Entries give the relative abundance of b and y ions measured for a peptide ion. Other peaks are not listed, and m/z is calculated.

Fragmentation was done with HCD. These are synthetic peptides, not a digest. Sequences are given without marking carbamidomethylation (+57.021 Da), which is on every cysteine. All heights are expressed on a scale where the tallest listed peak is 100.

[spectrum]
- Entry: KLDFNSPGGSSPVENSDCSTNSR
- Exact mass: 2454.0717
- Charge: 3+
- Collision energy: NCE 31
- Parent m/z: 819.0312
peak_mz  RelativeIntensity  annotation
175.119  16  y1+
262.151  16  y2+
357.213  10  b3+
376.194  21  y3+
477.242  29  y4+
564.274  72  y5+
594.288  8  b12++
618.325  9  b5+
683.289  36  y12++
705.357  43  b6+
724.304  100  y6+
765.365  10  b15++
802.409  9  b7+
839.331  85  y7+
859.431  9  b8+
875.868  11  y17++
916.452  16  b9+
926.363  71  y8+
1003.484  17  b10+
1040.406  90  y9+
1090.516  78  b11+
1169.449  78  y10+
1286.638  22  b13+
1365.570  33  y12+

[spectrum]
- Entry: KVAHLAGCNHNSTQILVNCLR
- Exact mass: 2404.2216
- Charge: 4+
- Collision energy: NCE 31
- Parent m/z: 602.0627
peak_mz  RelativeIntensity  annotation
175.119  16  y1+
275.179  2  b5++
288.203  4  y2+
331.176  4  y5++
339.208  2  b7++
387.718  2  y6++
401.533  2  b11+++
430.544  2  b12+++
436.267  7  b4+
448.234  10  y3+
464.226  4  b13+++
506.913  6  b14+++
544.775  4  b10++
549.351  5  b5+
562.277  75  y4+
595.954  4  y15+++
601.796  63  b11++
620.388  2  b6+
645.312  11  b12++
661.345  100  y5+
695.836  24  b13++
727.880  2  y12++
759.865  96  b14++
774.429  51  y6+
816.407  46  b15++
864.917  3  y14++
872.949  11  b16++
887.513  10  y7+
893.428  2  y15++
951.483  2  b9+
1015.572  3  y8+
1088.542  3  b10+
1089.536  2  y19++

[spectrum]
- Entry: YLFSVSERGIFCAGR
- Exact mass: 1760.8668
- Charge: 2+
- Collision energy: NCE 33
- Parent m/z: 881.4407
peak_mz  RelativeIntensity  annotation
175.119  69  y1+
232.140  10  y2+
277.155  100  b2+
303.178  9  y3+
424.223  22  b3+
463.208  8  y4+
468.745  42  y8++
511.255  15  b4+
576.783  13  y10++
610.277  20  y5+
626.317  11  y11++
669.833  12  y12++
723.361  11  y6+
743.367  17  y13++
780.382  58  y7+
1039.521  9  b9+
1152.605  18  b10+
1587.762  13  b14+

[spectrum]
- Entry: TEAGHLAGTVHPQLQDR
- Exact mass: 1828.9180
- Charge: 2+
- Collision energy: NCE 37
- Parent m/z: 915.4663
peak_mz  RelativeIntensity  annotation
175.119  51  y1+
231.098  16  b2+
359.156  7  b4+
418.204  9  y3+
496.215  58  b5+
531.289  12  y4+
609.299  40  b6+
659.347  6  y5+
680.336  21  b7+
737.358  8  b8+
756.400  100  y6+
838.405  6  b9+
893.459  42  y7+
937.474  6  b10+
992.527  19  y8+
1074.533  5  b11+
1093.575  16  y9+
1150.596  53  y10+
1221.633  87  y11+
1334.718  37  y12+

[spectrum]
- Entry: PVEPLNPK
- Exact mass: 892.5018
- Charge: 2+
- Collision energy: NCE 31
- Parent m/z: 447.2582
peak_mz  RelativeIntensity  annotation
147.113  55  y1+
197.128  84  b2+
244.166  91  y2+
326.171  39  b3+
358.208  30  y3+
423.224  14  b4+
568.345  100  y5+
650.351  9  b6+
697.388  71  y6+
796.456  51  y7+

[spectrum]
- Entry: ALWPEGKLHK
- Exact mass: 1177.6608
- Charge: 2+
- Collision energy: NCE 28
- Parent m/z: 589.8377
peak_mz  RelativeIntensity  annotation
147.113  20  y1+
185.128  20  b2+
284.172  3  y2+
371.208  8  b3+
404.737  21  y7++
497.777  29  y8++
582.372  5  y5+
711.415  9  y6+
808.468  100  y7+
895.504  4  b8+
994.547  19  y8+